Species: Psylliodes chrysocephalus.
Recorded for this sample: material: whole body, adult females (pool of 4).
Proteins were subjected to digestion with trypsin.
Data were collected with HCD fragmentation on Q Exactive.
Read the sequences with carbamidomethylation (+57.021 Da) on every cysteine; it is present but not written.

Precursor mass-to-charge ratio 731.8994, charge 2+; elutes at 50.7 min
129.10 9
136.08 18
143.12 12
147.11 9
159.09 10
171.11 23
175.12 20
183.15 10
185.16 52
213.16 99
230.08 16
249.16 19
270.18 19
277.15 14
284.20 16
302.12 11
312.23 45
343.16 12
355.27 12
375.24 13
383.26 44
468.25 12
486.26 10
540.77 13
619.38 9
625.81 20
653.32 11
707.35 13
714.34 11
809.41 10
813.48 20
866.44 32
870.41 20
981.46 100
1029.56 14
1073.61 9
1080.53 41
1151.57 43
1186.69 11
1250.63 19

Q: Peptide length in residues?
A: A total of 14 residues.

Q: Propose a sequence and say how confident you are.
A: VLVAVN(deam)GGVYDVTR, probability 99%

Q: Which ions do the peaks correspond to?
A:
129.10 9 ?
136.08 18 Imm-Y
143.12 12 internal-VA-CO
147.11 9 ?
159.09 10 ?
171.11 23 internal-VA
175.12 20 y1
183.15 10 ?
185.16 52 a2
213.16 99 b2
230.08 16 internal-N(deam)GG
249.16 19 ?
270.18 19 internal-VAV
277.15 14 ?
284.20 16 internal-LVA
302.12 11 ?
312.23 45 b3
343.16 12 internal-AVN(deam)G
355.27 12 a4
375.24 13 y3
383.26 44 b4
468.25 12 ?
486.26 10 ?
540.77 13 y10²⁺
619.38 9 ?
625.81 20 ?
653.32 11 y5
707.35 13 ?
714.34 11 ?
809.41 10 y7
813.48 20 ?
866.44 32 y8
870.41 20 ?
981.46 100 y9
1029.56 14 ?
1073.61 9 ?
1080.53 41 y10
1151.57 43 y11
1186.69 11 ?
1250.63 19 y12

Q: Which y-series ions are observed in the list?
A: y1, y3, y5, y7, y8, y9, y10, y11 and y12.

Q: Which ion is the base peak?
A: Assignment for m/z 981.46: y9, i.e. the last 9 residues (NGGVYDVTR), charge 1+.

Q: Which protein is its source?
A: Cytochrome b5 heme-binding domain-containing protein (PSYICH_LOCUS7240, A0A9P0GAU6), residues 88 to 101.

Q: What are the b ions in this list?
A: b2, b3 and b4.